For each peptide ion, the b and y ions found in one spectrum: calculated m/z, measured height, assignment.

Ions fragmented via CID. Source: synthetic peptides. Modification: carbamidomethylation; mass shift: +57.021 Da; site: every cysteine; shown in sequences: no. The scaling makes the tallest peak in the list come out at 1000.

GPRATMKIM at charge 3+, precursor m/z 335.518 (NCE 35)
#1 150.058(292) = y1
#2 191.614(42) = b4 2+
#3 242.137(583) = b5 2+
#4 261.643(208) = y4 2+
#5 263.142(83) = y2
#6 307.658(375) = b6 2+
#7 311.183(125) = b3
#8 312.166(167) = y5 2+
#9 371.705(83) = b7 2+
#10 382.220(167) = b4
#11 391.237(625) = y3
#12 425.736(375) = y7 2+
#13 428.247(1000) = b8 2+
#14 474.262(167) = y8 2+
#15 483.267(125) = b5
#16 522.278(792) = y4
#17 614.308(42) = b6

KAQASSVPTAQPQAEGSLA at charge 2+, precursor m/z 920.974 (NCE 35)
#1 399.235(20) = b4
#2 476.235(20) = y5
#3 486.267(20) = b5
#4 547.272(30) = y6
#5 573.299(70) = b6
#6 647.841(10) = b13 2+
#7 672.367(810) = b7
#8 675.331(10) = y7
#9 683.360(70) = b14 2+
#10 747.881(60) = b15 2+
#11 769.420(20) = b8
#12 772.384(800) = y8
#13 776.392(90) = b16 2+
#14 819.908(220) = b17 2+
#15 870.468(80) = b9
#16 876.450(480) = b18 2+
#17 900.442(200) = y9
#18 941.505(290) = b10
#19 971.479(40) = y10
#20 1069.564(940) = b11
#21 1072.527(30) = y11
#22 1166.616(20) = b12
#23 1169.580(1000) = y12
#24 1268.648(80) = y13
#25 1294.675(80) = b13
#26 1355.680(20) = y14
#27 1365.712(100) = b14
#28 1442.712(20) = y15
#29 1494.755(30) = b15
#30 1513.749(20) = y16

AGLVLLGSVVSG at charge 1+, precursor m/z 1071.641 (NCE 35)
#1 454.302(34) = b5
#2 567.386(103) = b6
#3 618.346(46) = y7
#4 624.408(80) = b7
#5 711.440(92) = b8
#6 731.430(69) = y8
#7 810.508(529) = b9
#8 909.577(1000) = b10
#9 996.609(689) = b11

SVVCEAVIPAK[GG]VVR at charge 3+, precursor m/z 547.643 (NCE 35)
#1 175.119(15) = y1
#2 187.108(176) = b2
#3 274.187(15) = y2
#4 286.176(73) = b3
#5 373.256(44) = y3
#6 392.245(794) = y6 2+
#7 446.207(29) = b4
#8 448.787(191) = y7 2+
#9 498.322(44) = y8 2+
#10 533.840(59) = y9 2+
#11 575.249(15) = b5
#12 598.362(132) = y10 2+
#13 615.394(44) = y4
#14 646.286(29) = b6
#15 678.377(309) = y11 2+
#16 686.431(29) = y5
#17 727.911(1000) = y12 2+
#18 745.355(162) = b7
#19 783.484(353) = y6
#20 858.439(88) = b8
#21 896.568(59) = y7

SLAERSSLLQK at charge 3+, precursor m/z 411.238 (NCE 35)
#1 201.123(150) = b2
#2 272.160(10) = b3
#3 388.255(10) = y3
#4 480.777(50) = y8 2+
#5 516.296(1000) = y9 2+
#6 572.838(30) = y10 2+

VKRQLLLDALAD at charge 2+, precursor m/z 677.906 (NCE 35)
#1 318.166(10) = y3
#2 384.272(20) = b3
#3 389.203(40) = y4
#4 426.295(40) = b7 2+
#5 483.808(60) = b8 2+
#6 504.230(30) = y5
#7 512.330(30) = b4
#8 519.327(150) = b9 2+
#9 564.325(40) = y10 2+
#10 575.869(470) = b10 2+
#11 611.388(1000) = b11 2+
#12 617.314(30) = y6
#13 625.414(90) = b5
#14 628.372(70) = y11 2+
#15 730.398(20) = y7
#16 738.498(100) = b6
#17 843.482(20) = y8
#18 851.583(190) = b7
#19 966.609(210) = b8
#20 1037.647(70) = b9
#21 1127.642(20) = y10
#22 1150.731(30) = b10